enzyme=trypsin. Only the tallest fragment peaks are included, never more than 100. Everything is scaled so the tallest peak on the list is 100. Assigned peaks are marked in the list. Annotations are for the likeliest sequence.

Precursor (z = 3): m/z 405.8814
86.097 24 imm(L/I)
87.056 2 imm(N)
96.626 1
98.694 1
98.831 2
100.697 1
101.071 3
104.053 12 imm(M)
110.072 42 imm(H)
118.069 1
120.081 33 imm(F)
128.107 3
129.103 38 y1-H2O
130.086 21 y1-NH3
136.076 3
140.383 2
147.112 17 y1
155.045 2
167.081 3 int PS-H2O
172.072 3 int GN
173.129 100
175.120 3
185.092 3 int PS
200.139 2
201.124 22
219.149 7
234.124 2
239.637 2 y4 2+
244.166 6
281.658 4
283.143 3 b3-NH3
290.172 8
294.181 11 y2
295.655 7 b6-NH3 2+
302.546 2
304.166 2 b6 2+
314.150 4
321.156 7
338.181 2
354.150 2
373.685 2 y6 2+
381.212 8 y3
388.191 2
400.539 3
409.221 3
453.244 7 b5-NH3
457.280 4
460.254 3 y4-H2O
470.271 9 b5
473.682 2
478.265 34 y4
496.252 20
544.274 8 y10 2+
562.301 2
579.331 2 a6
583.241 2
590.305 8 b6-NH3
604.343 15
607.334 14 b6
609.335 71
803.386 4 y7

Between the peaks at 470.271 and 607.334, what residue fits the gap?
Delta = 137.063; match: histidine (H) (residue mass 137.059).

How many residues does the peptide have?
Residue count: 11.

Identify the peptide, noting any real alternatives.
{"KGNIGHMPSFK": "99%"}

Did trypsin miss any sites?
Total missed: 1 (after K1).

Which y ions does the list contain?
y1, y2, y3, y4, y6, y7 and y10.